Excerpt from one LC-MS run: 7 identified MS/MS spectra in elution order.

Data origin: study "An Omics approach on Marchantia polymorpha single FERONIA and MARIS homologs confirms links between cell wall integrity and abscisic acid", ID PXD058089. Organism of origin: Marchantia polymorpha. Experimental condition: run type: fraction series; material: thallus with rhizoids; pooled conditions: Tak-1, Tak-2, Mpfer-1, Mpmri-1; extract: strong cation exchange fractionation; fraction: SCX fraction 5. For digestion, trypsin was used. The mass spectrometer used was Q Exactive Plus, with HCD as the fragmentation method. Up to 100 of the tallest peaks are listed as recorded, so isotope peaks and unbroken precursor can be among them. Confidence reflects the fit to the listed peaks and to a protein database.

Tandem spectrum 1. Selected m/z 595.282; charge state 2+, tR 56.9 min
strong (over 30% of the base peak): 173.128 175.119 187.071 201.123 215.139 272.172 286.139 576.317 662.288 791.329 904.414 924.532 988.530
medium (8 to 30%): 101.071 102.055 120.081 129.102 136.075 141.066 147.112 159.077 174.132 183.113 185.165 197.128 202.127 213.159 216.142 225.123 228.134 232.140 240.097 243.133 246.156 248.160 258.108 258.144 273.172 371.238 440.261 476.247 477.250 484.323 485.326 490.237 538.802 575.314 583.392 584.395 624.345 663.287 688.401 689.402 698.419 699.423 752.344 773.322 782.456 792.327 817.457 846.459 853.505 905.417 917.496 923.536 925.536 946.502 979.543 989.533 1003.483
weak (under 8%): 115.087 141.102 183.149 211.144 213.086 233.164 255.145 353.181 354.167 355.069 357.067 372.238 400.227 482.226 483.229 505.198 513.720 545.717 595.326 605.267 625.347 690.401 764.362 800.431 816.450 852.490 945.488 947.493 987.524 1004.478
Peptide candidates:
* GEVLEGDWER [0.90]
Interpreted peaks: {"791.329": "y6", "187.071": "b2", "904.414": "y7", "662.288": "y5", "286.139": "b3", "175.119": "y1", "490.237": "y3", "159.077": "a2", "1003.483": "y8", "905.417": "y7 isotope", "792.327": "y6 isotope", "102.055": "imm. E", "258.144": "a3", "773.322": "y6-18", "663.287": "y5 isotope", "605.267": "y4", "1004.478": "y8 isotope"}
Probable co-eluting peptide: TVAAM[Oxidation]DVLVPR [z=2] - b2 201.123, y2 272.172, y3 371.238, y4 484.323, y5 583.392, y6 698.419, y9 987.524

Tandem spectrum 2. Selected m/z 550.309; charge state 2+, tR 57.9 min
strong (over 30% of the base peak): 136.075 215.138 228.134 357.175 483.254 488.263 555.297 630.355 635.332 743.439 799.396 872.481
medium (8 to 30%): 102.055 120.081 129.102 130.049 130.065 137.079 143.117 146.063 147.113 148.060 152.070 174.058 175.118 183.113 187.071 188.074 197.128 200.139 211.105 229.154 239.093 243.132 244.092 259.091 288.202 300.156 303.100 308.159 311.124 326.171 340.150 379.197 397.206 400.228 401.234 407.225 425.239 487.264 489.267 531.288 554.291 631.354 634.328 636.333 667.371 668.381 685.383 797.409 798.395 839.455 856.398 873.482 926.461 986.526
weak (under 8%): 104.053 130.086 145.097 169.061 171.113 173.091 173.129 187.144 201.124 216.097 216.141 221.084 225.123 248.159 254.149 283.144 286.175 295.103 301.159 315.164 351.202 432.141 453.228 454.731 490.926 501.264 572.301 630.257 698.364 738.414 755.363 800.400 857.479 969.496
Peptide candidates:
* LNEIVNEIR [0.99]
Interpreted peaks: {"630.355": "y5", "228.134": "b2", "872.481": "y7", "743.439": "y6", "357.175": "b3", "175.118": "y1", "102.055": "imm. E", "531.288": "y4", "288.202": "y2", "986.526": "y8", "211.105": "b2-17", "200.139": "a2", "873.482": "y7 isotope", "631.354": "y5 isotope", "340.150": "b3-17", "969.496": "y8-17", "453.228": "b4-17"}

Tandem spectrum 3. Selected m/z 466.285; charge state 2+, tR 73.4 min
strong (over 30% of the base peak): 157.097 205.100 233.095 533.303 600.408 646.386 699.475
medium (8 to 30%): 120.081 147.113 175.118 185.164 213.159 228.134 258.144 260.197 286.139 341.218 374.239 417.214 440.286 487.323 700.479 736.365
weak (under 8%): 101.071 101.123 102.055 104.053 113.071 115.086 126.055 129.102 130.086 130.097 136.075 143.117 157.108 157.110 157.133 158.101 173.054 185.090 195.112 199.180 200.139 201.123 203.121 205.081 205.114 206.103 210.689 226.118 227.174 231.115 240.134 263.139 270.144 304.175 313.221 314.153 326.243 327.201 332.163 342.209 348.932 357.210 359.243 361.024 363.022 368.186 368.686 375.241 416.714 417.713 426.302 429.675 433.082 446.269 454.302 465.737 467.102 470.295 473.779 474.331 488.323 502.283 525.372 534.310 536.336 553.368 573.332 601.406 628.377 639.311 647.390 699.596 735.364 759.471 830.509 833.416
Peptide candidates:
* TMVILNIK [0.99]
Interpreted peaks: {"205.100": "a2", "699.475": "y6", "233.095": "b2", "600.408": "y5", "487.323": "y4", "374.239": "y3", "341.218": "internal-ILN", "440.286": "internal-VILN", "228.134": "internal-LN", "700.479": "y6 isotope", "213.159": "internal-VI", "260.197": "y2", "185.164": "internal-VI-28", "147.113": "y1", "332.163": "b3", "200.139": "internal-LN-28", "203.121": "internal-MV-28", "104.053": "imm. M", "357.210": "y3-17", "129.102": "y1-18", "601.406": "y5 isotope", "206.103": "a2 isotope", "454.302": "internal-ILNI", "830.509": "y7", "227.174": "internal-IL", "199.180": "internal-IL-28", "130.086": "y1-17", "326.243": "internal-VIL", "488.323": "y4 isotope", "231.115": "internal-MV", "314.153": "b3-18", "470.295": "y4-17", "375.241": "y3 isotope"}
Probable co-eluting peptide: DGILSSLAR [z=2] - b2 173.054, y1 175.118, b3 286.139, y3 359.243, y4 446.269, y5 533.303, y6 646.386, y7 759.471

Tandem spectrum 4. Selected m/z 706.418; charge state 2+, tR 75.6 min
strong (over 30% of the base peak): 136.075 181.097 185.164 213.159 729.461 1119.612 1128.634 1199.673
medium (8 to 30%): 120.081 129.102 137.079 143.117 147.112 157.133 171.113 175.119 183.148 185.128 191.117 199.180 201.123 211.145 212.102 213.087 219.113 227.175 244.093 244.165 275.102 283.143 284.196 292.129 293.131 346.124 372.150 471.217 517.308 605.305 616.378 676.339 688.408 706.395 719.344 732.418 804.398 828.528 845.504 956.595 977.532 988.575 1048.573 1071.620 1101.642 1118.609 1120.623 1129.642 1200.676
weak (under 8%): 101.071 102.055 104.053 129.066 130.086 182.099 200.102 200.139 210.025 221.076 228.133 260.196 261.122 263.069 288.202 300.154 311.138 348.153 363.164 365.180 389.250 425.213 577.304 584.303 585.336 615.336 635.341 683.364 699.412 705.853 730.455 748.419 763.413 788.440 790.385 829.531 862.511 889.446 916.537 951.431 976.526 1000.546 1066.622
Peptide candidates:
* VIAGDQVLVQTIR [0.99]
Interpreted peaks: {"185.164": "a2", "1199.673": "y11", "213.159": "b2", "729.461": "y6", "1128.634": "y10", "616.378": "y5", "517.308": "y4", "828.528": "y7", "1200.676": "y11 isotope", "175.119": "y1", "956.595": "y8", "244.093": "internal-AGD", "372.150": "internal-AGDQ", "284.196": "b3", "1071.620": "y9", "1129.642": "y10 isotope", "101.071": "imm. Q", "584.303": "b6", "389.250": "y3", "829.531": "y7 isotope", "683.364": "b7", "288.202": "y2"}

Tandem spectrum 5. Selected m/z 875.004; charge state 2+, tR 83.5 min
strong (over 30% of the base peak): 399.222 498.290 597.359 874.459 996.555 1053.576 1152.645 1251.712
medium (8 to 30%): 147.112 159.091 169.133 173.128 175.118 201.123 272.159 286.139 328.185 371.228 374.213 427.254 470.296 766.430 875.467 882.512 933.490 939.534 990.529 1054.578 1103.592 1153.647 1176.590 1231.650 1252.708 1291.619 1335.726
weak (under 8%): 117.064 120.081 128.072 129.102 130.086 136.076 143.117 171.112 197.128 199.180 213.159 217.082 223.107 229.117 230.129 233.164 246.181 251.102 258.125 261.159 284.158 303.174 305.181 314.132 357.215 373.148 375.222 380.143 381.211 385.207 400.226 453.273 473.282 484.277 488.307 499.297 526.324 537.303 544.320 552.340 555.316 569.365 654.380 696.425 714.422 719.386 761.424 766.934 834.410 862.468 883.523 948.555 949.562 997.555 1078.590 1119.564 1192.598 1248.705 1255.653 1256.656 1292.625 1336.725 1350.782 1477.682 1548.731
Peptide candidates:
* AVDLVVVGGGPAGLAVAQR [0.99]
Interpreted peaks: {"1053.576": "y12", "1152.645": "y13", "498.290": "b5", "1251.712": "y14", "399.222": "b4", "597.359": "b6", "996.555": "y11", "286.139": "b3", "882.512": "y9", "201.123": "internal-DL-28", "1054.578": "y12 isotope", "328.185": "internal-VDL", "939.534": "y10", "371.228": "a4", "374.213": "y3", "427.254": "internal-VDLV", "470.296": "a5", "1153.647": "y13 isotope", "1252.708": "y14 isotope", "175.118": "y1", "1350.782": "y15", "714.422": "y7", "544.320": "y5", "229.117": "internal-DL", "171.112": "b2", "473.282": "y4", "569.365": "a6", "696.425": "b7", "997.555": "y11 isotope", "499.297": "b5 isotope", "143.117": "a2", "381.211": "b4-18", "213.159": "internal-LV", "883.523": "y9 isotope", "400.226": "b4 isotope", "303.174": "y2"}

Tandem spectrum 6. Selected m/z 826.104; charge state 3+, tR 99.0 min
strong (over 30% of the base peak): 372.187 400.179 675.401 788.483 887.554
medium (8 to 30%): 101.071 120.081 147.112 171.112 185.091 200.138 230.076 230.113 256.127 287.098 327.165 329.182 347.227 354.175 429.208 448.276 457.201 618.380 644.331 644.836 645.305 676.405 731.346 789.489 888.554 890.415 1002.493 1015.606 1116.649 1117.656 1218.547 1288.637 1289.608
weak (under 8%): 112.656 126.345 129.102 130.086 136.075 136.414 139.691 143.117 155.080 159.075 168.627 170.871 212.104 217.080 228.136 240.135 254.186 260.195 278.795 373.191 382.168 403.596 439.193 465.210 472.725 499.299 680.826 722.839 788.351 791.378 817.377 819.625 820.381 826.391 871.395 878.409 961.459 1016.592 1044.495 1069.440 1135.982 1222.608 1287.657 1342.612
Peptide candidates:
* GGDGIGPSFTLTDAATQVLGGLTSIK [0.99]
Interpreted peaks: {"675.401": "y7", "788.483": "y8", "372.187": "a5", "400.179": "b5", "887.554": "y9", "789.489": "y8 isotope", "230.113": "internal-TQ", "618.380": "y6", "888.554": "y9 isotope", "1116.649": "y11", "1015.606": "y10", "676.405": "y7 isotope", "347.227": "y3", "147.112": "y1", "287.098": "b4", "457.201": "b6", "1289.608": "b14", "448.276": "y4", "101.071": "imm. Q", "120.081": "imm. F", "1218.547": "b13", "171.112": "internal-GI", "185.091": "internal-PS", "1117.656": "y11 isotope", "429.208": "a6", "329.182": "internal-TQV", "230.076": "b3", "1002.493": "b11", "871.395": "b10-18", "373.191": "a5 isotope", "439.193": "b6-18", "1342.612": "b15-18", "143.117": "internal-GI-28", "382.168": "b5-18", "260.195": "y2", "788.351": "b9", "217.080": "internal-TD", "129.102": "y1-18", "212.104": "internal-TQ-18", "499.299": "y10-18^2", "155.080": "internal-GP", "130.086": "y1-17"}

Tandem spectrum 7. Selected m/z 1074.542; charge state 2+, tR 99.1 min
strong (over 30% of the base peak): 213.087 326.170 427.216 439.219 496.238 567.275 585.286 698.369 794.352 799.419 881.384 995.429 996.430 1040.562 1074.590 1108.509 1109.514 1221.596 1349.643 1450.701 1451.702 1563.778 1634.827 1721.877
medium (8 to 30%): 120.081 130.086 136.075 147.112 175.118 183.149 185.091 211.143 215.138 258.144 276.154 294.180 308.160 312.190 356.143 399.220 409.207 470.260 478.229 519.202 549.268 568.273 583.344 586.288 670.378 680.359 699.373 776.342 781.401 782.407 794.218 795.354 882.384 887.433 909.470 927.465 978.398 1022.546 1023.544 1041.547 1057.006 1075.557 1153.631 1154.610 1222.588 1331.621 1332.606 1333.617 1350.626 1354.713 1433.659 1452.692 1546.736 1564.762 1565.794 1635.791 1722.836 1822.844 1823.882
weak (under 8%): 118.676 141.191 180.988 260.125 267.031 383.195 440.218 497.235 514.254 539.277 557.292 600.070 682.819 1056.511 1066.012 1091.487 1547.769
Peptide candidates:
* DPLTSALTQLLNSPEEYEK [0.99]
Interpreted peaks: {"794.352": "y6", "1450.701": "y12", "698.369": "b7", "1108.509": "y9", "567.275": "b6-18", "995.429": "y8", "1221.596": "y10", "881.384": "y7", "1451.702": "y12 isotope", "585.286": "b6", "326.170": "b3", "1563.778": "y13", "427.216": "b4", "1721.877": "y15", "1109.514": "y9 isotope", "799.419": "b8", "439.219": "y3", "1634.827": "y14", "1349.643": "y11", "496.238": "b5-18", "1040.562": "b10", "213.087": "b2", "996.430": "y8 isotope", "409.207": "b4-18", "882.384": "y7 isotope", "795.354": "y6 isotope", "312.190": "internal-PLT", "147.112": "y1", "781.401": "b8-18", "276.154": "y2", "185.091": "a2", "680.359": "b7-18", "927.465": "b9", "978.398": "y8-17", "909.470": "b9-18", "308.160": "b3-18", "294.180": "internal-PLT-18", "1354.713": "b13", "1153.631": "b11", "211.143": "internal-PL", "258.144": "y2-18", "183.149": "internal-PL-28", "470.260": "internal-PLTSA", "399.220": "a4", "1433.659": "y12-17", "1546.736": "y13-17", "215.138": "internal-LT", "670.378": "a7", "1023.544": "b10-17", "136.075": "imm. Y", "776.342": "y6-18", "130.086": "y1-17", "583.344": "internal-PLTSAL", "356.143": "internal-PEE", "1022.546": "b10-18", "699.373": "b7 isotope", "586.288": "b6 isotope", "782.407": "b8-18 isotope", "557.292": "a6", "514.254": "b5", "1091.487": "y9-17", "1066.012": "precursor-17^2", "260.125": "internal-TSA"}